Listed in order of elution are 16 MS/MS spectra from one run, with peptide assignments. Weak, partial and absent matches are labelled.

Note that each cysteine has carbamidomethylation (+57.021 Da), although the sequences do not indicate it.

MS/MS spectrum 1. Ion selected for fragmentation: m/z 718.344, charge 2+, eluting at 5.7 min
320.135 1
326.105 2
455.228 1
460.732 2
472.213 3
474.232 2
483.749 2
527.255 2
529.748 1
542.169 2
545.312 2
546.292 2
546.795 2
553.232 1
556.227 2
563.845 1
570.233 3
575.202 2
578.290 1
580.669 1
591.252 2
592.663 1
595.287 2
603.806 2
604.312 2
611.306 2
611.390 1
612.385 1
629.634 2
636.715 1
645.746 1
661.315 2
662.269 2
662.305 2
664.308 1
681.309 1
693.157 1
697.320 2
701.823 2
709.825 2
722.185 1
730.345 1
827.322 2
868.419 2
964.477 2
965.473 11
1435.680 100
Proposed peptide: GGN[Deamidated]GGKPQQHNANR, less likely; else GGNGGKPQ[Deamidated]QHNANR, less likely; else GGNGGKPQQ[Deamidated]HNANR, less likely
The peaks do not settle the modification site.
Observed mass: 1434.673 Da
Peaks accounted for under the best match:
  611.306 y5
  964.477 y8
  546.795 y9^2
  603.806 y11^2
  661.315 y12^2
  472.213 b6
  697.320 b8
  474.232 y8-NH3^2
  595.287 y11-NH3^2
  681.309 y13-NH3^2
  326.105 b5-H2O
  529.748 b11-H2O^2
  709.825 p-NH3^2
  1435.680 p
  604.312 y11^2 isotope

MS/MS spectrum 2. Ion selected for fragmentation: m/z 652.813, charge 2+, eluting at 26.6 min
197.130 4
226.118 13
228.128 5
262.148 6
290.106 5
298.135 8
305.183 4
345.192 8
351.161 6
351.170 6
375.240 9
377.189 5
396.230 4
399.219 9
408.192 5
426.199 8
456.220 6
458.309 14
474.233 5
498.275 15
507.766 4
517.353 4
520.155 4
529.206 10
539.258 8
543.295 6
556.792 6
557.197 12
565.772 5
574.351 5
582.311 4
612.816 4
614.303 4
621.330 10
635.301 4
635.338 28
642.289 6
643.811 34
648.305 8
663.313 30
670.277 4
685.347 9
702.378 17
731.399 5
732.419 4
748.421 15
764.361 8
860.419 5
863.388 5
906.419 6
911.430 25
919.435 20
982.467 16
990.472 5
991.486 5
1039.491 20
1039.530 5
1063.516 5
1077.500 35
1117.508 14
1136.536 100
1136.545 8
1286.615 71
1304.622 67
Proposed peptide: QVSAGCEN[Deamidated]GLLR, more likely than not
Observed mass: 1303.611 Da
Peaks accounted for:
  458.309 y4
  702.378 y6
  919.435 y8
  990.472 y9
  1077.500 y10
  539.258 y10^2
  685.347 y6-NH3
  426.199 b5-NH3
  643.811 p-H2O^2
  1304.622 p

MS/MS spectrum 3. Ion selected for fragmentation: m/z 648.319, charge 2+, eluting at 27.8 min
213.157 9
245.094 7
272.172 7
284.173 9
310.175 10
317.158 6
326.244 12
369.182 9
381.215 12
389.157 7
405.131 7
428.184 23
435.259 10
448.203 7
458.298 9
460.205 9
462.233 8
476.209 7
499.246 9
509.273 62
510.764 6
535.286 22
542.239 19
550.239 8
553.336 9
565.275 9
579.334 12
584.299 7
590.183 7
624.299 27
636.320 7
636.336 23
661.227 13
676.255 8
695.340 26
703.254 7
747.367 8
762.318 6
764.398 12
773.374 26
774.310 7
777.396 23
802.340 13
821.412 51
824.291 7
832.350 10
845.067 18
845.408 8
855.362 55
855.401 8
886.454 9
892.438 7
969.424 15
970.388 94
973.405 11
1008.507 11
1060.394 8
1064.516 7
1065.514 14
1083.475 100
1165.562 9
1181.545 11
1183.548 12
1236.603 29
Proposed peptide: IVIDCAN[Deamidated]GAAYK, almost certain
Monoisotopic mass: 1294.6227 Da
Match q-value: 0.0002
Protein: Phosphoglucosamine mutase (glmM, B8GXK7)
Residues: 181-192
Taxon: Caulobacter vibrioides
Observed mass: 1294.623 Da
Stretches of unproven order: I1-V2, G8-A9, Y11-K12
Peaks accounted for:
  310.175 y2
  381.215 y3
  509.273 y5
  624.299 y6
  695.340 y7
  855.362 y8
  428.184 y8^2
  970.388 y9
  1083.475 y10
  542.239 y10^2
  213.157 b2
  326.244 b3
  969.424 b10-NH3

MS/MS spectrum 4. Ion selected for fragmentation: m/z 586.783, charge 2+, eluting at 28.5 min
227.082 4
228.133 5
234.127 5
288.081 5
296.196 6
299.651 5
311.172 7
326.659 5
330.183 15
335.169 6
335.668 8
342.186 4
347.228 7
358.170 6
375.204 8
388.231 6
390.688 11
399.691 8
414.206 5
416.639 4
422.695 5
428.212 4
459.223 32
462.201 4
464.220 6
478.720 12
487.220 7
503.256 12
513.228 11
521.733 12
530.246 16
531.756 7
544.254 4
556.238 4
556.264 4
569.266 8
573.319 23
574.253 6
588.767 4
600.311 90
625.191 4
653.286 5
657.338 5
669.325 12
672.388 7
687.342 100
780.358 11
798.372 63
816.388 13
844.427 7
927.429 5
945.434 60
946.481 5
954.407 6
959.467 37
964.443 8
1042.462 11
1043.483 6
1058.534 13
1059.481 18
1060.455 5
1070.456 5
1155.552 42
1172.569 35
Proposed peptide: INFE[Dehydrated]SPDNVR, about even; else INFES[Dehydrated]PDNVR, less likely
The peaks do not settle the modification site.
Protein: Transcription termination factor Rho (rho, A0A0H3CG88)
Residues: 178-187
Taxon: Caulobacter vibrioides
Observed mass: 1171.551 Da
Peaks accounted for under the best match:
  388.231 y3
  503.256 y4
  600.311 y5
  687.342 y6
  798.372 y7
  399.691 y7^2
  945.434 y8
  1059.481 y9
  530.246 y9^2
  228.133 b2
  375.204 b3
  669.325 y6-H2O
  335.169 y6-H2O^2
  780.358 y7-H2O
  390.688 y7-H2O^2
  927.429 y8-H2O
  464.220 y8-H2O^2
  1042.462 y9-NH3
  521.733 y9-NH3^2
  358.170 b3-NH3
  556.238 b5-NH3
  653.286 b6-NH3
  1172.569 p

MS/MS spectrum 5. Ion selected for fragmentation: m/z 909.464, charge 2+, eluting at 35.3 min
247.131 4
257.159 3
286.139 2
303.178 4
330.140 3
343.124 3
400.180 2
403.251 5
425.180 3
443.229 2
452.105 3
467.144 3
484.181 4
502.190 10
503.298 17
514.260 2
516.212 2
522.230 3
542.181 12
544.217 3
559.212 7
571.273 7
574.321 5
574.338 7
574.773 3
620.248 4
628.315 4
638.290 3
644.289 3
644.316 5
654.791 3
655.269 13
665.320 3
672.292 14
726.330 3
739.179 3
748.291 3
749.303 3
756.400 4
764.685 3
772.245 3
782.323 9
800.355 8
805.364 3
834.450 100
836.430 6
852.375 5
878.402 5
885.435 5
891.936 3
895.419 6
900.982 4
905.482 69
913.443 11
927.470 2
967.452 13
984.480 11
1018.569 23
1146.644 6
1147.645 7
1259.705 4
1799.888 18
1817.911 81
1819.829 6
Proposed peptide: NN[Deamidated]GTNGLQLAPYATVQR, more likely than not; else NNGTN[Deamidated]GLQLAPYATVQR, less likely; else N[Deamidated]NGTNGLQLAPYATVQR, less likely
The peaks do not settle the modification site.
Protein: Membrane protein insertase YidC (yidC, B8H1E8)
Residues: 195-211
Taxon: Caulobacter vibrioides
Observed mass: 1816.913 Da
Peaks accounted for under the best match:
  303.178 y2
  503.298 y4
  574.338 y5
  834.450 y7
  905.482 y8
  1018.569 y9
  1146.644 y10
  1259.705 y11
  502.190 b5
  559.212 b6
  672.292 b7
  800.355 b8
  913.443 b9
  984.480 b10
  484.181 b5-H2O
  542.181 b6-NH3
  655.269 b7-NH3
  895.419 b9-H2O
  967.452 b10-NH3
  1817.911 p
  330.140 int GTNG
  1147.645 y10 isotope

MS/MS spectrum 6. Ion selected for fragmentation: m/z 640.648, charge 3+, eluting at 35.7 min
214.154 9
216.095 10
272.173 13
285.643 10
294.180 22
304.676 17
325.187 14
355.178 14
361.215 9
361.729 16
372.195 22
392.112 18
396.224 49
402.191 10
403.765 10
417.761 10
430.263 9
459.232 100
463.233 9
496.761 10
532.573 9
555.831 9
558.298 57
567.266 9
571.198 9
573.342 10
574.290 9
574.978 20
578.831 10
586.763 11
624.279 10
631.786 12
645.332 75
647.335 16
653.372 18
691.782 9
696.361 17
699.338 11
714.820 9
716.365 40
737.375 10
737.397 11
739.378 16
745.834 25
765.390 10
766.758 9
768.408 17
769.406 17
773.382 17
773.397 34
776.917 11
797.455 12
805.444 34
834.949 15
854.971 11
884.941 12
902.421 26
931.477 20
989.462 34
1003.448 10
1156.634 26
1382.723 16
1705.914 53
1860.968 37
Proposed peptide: APNLPQFYSEGASVSNT[Dehydrated]R, more likely than not
Observed mass: 1918.922 Da
Peaks accounted for:
  372.195 y3
  459.232 y4
  558.298 y5
  645.332 y6
  716.365 y7
  773.397 y8
  902.421 y9
  989.462 y10
  396.224 b4
  768.408 b7
  931.477 b8
  355.178 y3-NH3
  699.338 y7-NH3
  325.187 int PNL

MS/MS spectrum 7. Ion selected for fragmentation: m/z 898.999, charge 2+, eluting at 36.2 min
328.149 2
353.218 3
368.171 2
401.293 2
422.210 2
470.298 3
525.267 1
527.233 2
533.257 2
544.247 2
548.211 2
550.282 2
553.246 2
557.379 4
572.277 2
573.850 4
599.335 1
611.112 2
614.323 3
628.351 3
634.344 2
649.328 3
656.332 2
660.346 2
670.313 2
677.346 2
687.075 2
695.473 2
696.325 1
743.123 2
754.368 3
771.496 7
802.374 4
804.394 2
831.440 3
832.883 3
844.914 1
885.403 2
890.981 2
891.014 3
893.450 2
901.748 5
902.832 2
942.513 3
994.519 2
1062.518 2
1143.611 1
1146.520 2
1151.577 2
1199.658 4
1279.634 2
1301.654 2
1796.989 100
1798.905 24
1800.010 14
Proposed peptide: KLLDQ[Deamidated]GQAGDNVGVLLR, less likely; else KLLDQGQAGDN[Deamidated]VGVLLR, less likely; else KLLDQGQ[Deamidated]AGDNVGVLLR, less likely
The peaks do not settle the modification site.
Observed mass: 1795.983 Da
Peaks accounted for under the best match:
  401.293 y3
  557.379 y5
  470.298 b4
  599.335 b5
  649.328 b13^2
  1279.634 b13-H2O
  1796.989 p

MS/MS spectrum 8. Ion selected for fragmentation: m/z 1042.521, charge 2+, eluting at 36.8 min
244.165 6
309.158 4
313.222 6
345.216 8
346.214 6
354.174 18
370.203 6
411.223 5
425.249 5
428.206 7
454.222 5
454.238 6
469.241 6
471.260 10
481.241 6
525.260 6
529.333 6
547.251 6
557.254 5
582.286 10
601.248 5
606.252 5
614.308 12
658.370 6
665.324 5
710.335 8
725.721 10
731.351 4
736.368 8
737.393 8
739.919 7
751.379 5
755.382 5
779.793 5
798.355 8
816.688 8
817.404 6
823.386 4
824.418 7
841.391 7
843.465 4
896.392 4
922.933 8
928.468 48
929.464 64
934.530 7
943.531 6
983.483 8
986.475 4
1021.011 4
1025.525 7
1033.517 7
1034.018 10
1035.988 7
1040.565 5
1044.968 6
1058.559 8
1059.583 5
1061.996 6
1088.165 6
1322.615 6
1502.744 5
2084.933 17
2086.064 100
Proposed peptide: LDPGAQTASWN[Deamidated]GQVEALTPK, more likely than not; else LDPGAQTASWNGQ[Deamidated]VEALTPK, less likely
The peaks do not settle the modification site.
Observed mass: 2083.027 Da
Peaks accounted for under the best match:
  244.165 y2
  345.216 y3
  529.333 y5
  658.370 y6
  1502.744 y14
  928.468 y18^2
  454.222 b5
  582.286 b6
  841.391 b9
  665.324 b7-H2O
  736.368 b8-H2O
  823.386 b9-H2O
  1033.517 p-H2O^2
  1034.018 p-NH3^2
  354.174 int PGAQ

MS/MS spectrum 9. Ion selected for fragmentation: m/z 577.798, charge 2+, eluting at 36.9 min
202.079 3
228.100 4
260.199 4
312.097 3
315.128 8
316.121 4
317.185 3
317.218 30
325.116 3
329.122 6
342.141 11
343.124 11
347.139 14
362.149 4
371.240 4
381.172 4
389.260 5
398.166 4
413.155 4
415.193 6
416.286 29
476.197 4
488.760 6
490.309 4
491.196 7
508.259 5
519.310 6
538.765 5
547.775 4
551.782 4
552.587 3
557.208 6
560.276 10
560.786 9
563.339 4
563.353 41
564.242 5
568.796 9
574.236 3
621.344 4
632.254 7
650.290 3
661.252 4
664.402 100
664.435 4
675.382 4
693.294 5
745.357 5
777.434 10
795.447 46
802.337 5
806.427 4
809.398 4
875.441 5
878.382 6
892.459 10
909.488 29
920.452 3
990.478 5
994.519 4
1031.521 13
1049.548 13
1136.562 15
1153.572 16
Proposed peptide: SGTNMTFVGLK, almost certain
Monoisotopic mass: 1153.5801 Da
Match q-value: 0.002
Protein: Cytochrome c2 (CCNA_03030, A0A0H3CC26)
Residues: 146-156
Taxon: Caulobacter vibrioides
Observed mass: 1153.581 Da
Stretches of unproven order: S1-T3, L10-K11
Peaks accounted for:
  260.199 y2
  317.218 y3
  416.286 y4
  563.353 y5
  664.402 y6
  795.447 y7
  909.488 y8
  491.196 b5
  777.434 y7-H2O
  892.459 y8-NH3
  1049.548 y10-H2O
  228.100 b3-H2O
  342.141 b4-H2O
  343.124 b4-NH3
  574.236 b6-H2O
  878.382 b9-NH3
  990.478 b10-H2O
  568.796 p-H2O^2
  347.139 int TNM

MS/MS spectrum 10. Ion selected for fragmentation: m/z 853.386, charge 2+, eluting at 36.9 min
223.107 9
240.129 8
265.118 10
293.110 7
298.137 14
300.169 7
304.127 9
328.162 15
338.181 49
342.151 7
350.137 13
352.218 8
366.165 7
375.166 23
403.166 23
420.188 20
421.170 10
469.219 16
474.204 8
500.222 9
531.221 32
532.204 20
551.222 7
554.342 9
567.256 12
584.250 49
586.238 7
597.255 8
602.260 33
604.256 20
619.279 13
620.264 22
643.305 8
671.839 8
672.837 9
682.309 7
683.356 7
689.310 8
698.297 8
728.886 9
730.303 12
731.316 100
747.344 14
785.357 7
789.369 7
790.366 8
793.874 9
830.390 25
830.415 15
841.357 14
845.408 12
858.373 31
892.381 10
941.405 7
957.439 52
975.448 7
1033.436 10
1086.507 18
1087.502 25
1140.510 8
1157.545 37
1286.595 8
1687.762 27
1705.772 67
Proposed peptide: Q[Deamidated]YGAQAQQVFDMYR, almost certain
Monoisotopic mass: 1704.7566 Da
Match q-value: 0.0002
Protein: Trigger factor (tig, B8GX17)
Residues: 389-402
Taxon: Caulobacter vibrioides
Observed mass: 1704.757 Da
Stretches of unproven order: Q1-Y2, Y13-R14
Peaks accounted for:
  338.181 y2
  469.219 y3
  584.250 y4
  731.316 y5
  830.390 y6
  1086.507 y8
  1157.545 y9
  643.305 y10^2
  293.110 b2
  350.137 b3
  421.170 b4
  620.264 b6
  975.448 b9
  941.405 y7-NH3
  1140.510 y9-NH3
  403.166 b4-H2O
  531.221 b5-H2O
  532.204 b5-NH3
  602.260 b6-H2O
  730.303 b7-H2O
  858.373 b8-H2O
  957.439 b9-H2O
  265.118 a2
  328.162 int QAQ
  420.188 int YGAQ

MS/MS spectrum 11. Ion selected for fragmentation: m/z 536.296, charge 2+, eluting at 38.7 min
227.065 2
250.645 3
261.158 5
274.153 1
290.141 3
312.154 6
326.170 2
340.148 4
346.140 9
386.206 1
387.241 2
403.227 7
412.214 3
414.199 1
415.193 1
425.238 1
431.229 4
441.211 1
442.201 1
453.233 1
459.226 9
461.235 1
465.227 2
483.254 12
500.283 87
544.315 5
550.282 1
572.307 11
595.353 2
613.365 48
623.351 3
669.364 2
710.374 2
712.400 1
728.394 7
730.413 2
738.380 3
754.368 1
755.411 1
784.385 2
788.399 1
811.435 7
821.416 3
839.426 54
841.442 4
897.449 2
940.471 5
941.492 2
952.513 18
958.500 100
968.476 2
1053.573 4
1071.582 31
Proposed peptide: LFT[Dehydrated]DLPLDR, highly likely
Monoisotopic mass: 1070.5760 Da
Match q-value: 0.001
Protein: Tyrosine--tRNA ligase (tyrS, B8GWL9)
Residues: 278-286
Taxon: Caulobacter vibrioides
Observed mass: 1070.577 Da
Stretches of unproven order: D8-R9
Peaks accounted for:
  290.141 y2
  403.227 y3
  500.283 y4
  250.645 y4^2
  613.365 y5
  728.394 y6
  811.435 y7
  958.500 y8
  261.158 b2
  459.226 b4
  572.307 b5
  669.364 b6
  386.206 y3-NH3
  483.254 y4-NH3
  595.353 y5-H2O
  710.374 y6-H2O
  940.471 y8-H2O
  441.211 b4-H2O
  431.229 a4
  544.315 a5
  1071.582 p
  312.154 int T[Dehydrated]DL
  326.170 int DLP
  346.140 int FT[Dehydrated]D

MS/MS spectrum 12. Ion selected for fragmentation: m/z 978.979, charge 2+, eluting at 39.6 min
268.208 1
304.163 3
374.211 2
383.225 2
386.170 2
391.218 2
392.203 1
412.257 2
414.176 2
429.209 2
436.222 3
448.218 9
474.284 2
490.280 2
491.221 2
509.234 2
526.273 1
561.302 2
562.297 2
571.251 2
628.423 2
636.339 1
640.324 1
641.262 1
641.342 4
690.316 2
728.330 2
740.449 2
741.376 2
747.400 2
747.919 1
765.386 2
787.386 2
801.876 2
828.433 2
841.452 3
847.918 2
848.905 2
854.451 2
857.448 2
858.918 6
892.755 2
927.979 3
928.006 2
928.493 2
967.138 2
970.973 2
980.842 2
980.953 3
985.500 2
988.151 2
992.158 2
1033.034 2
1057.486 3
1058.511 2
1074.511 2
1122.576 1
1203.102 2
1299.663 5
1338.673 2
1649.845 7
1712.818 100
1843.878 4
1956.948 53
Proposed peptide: LMPN[Deamidated]GGSLITM[Oxidation]TYLGSER, less likely; else IMPN[Deamidated]GGSLITM[Oxidation]TYLGSER, less likely
These differ only by I and L, which have the same mass.
Observed mass: 1955.943 Da
Peaks accounted for under the best match:
  304.163 y2
  448.218 y4
  561.302 y5
  1299.663 y11
  1712.818 y16
  1843.878 y17
  571.251 b6
  985.500 b10
  1122.576 y10-CH4SO
  847.918 y16-H2O^2
  641.262 b7-NH3
  1956.948 p

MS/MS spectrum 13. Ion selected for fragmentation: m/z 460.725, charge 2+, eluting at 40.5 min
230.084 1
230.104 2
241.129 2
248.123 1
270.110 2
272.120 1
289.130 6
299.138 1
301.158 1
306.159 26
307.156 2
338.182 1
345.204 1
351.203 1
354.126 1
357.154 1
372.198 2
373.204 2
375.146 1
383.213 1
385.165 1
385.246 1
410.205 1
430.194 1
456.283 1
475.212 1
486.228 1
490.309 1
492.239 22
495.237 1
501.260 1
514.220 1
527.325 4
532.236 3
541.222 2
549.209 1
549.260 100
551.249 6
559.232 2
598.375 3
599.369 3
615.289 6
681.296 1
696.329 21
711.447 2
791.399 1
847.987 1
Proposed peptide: [Glu->pyro-Glu]-ELFGWMR, more likely than not
Observed mass: 919.435 Da
Peaks accounted for:
  306.159 y2
  492.239 y3
  549.260 y4
  696.329 y5
  615.289 b5
  289.130 y2-NH3
  475.212 y3-NH3
  532.236 y4-NH3
  375.146 int GWM

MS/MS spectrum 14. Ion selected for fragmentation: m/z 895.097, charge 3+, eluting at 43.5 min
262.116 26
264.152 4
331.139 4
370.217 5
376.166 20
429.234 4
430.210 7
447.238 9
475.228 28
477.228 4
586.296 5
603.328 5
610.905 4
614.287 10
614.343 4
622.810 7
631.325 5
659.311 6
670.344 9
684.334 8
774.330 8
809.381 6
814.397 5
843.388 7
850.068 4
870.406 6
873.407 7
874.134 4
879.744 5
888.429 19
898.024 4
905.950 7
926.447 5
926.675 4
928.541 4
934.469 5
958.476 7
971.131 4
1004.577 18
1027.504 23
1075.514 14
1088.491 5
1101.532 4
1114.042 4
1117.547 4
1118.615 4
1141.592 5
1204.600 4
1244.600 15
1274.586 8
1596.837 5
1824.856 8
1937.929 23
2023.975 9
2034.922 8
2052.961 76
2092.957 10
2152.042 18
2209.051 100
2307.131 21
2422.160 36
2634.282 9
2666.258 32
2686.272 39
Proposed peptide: FNNVGVN[Deamidated]LVWSHLDDVVDDNPASR, more likely than not
Observed mass: 2682.269 Da
Peaks accounted for:
  659.311 y6
  774.330 y7
  873.407 y8
  1824.856 y16
  1937.929 y17
  2052.961 y18
  2152.042 y19
  2209.051 y20
  262.116 b2
  376.166 b3
  475.228 b4
  631.325 b6
  905.950 b16^2
  2422.160 b22
  2034.922 y18-H2O
  614.287 b6-NH3
  447.238 a4
  603.328 a6

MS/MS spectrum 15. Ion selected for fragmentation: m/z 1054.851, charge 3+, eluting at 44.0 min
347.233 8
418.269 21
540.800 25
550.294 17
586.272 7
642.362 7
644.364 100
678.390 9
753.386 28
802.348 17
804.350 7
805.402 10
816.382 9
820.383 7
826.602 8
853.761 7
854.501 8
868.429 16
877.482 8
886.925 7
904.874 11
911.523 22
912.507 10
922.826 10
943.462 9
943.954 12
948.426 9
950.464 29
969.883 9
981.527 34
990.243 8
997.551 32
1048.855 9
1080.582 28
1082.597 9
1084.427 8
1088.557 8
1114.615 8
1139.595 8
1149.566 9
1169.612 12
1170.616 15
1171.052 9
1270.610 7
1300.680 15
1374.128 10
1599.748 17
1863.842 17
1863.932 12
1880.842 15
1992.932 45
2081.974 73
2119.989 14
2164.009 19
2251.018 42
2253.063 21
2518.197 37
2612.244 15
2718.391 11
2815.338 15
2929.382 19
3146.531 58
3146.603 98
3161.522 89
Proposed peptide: HLDALGFNLVGYGCTTCIGNSGPLPEAISK picked at isotope +1, highly likely
Monoisotopic mass: 3160.5322 Da
Protein: Aconitate hydratase (acnA, A0A0H3CE29)
Residues: 489-518
Taxon: Caulobacter vibrioides
Observed mass: 3161.531 Da (M+1 peak)
Stretches of unproven order: H1-L5, G6-N8, G11-Y12, G13-I18, G19-N20, P23-L24, P25-E26, I28-K30
Peaks accounted for:
  347.233 y3
  418.269 y4
  644.364 y6
  854.501 y8
  911.523 y9
  1169.612 y12
  2081.974 y20
  2612.244 y25
  550.294 b5
  868.429 b8
  981.527 b9
  1080.582 b10
  540.800 b10^2
  1300.680 b12
  1992.932 b18
  2164.009 b20
  2251.018 b21
  2518.197 b24
  2815.338 b27
  1048.855 p-NH3^3
  1170.616 y12 isotope

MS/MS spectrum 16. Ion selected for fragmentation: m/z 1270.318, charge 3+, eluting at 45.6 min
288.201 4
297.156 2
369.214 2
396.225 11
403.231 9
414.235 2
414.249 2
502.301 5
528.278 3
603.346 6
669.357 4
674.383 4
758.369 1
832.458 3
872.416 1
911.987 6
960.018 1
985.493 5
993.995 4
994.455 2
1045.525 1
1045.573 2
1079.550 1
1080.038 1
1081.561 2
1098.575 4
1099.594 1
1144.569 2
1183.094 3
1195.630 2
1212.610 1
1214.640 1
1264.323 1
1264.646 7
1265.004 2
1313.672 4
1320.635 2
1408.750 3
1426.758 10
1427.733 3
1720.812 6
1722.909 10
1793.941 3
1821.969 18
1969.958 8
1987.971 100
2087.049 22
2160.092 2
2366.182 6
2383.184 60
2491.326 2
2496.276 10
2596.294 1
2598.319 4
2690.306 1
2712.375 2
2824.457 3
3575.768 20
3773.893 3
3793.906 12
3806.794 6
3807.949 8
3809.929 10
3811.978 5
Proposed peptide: ASGVVNTENLLNTLPQAVPGITSNVNN[Deamidated]GSNGTATVDLR, about even; else ASGVVNTENLLNTLPQAVPGITSNVNNGSN[Deamidated]GTATVDLR, less likely; else ASGVVNTENLLNTLPQAVPGITSN[Deamidated]VNNGSNGTATVDLR, less likely; else ASGVVNTENLLNTLPQAVPGITSNVN[Deamidated]NGSNGTATVDLR, less likely
The peaks do not settle the modification site.
Protein: TonB-dependent receptor (CCNA_02910, A0A0H3CBS1)
Residues: 69-106
Taxon: Caulobacter vibrioides
Observed mass: 3807.932 Da
Peaks accounted for under the best match:
  288.201 y2
  403.231 y3
  502.301 y4
  603.346 y5
  674.383 y6
  832.458 y8
  1720.812 y17
  1987.971 y20
  2087.049 y21
  1079.550 y22^2
  2383.184 y24
  2496.276 y25
  2824.457 y28
  414.235 b5
  528.278 b6
  758.369 b8
  872.416 b9
  985.493 b10
  1098.575 b11
  1212.610 b12
  1313.672 b13
  1426.758 b14
  1722.909 b17
  1821.969 b18
  1969.958 y20-H2O
  2366.182 y24-NH3
  1183.094 y24-H2O^2
  297.156 b4-H2O
  396.225 b5-H2O
  1081.561 b11-NH3
  1408.750 b14-H2O
  1264.323 p-H2O^3
  1264.646 p-NH3^3
  369.214 int PGIT

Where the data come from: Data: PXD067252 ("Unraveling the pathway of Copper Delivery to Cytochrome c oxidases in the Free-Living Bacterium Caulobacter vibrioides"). The sample is from Caulobacter vibrioides NA1000. Conditions of this sample: strain: NA1000; material: whole cells. The protein sample was treated with trypsin for digestion. MS used: timsTOF Pro.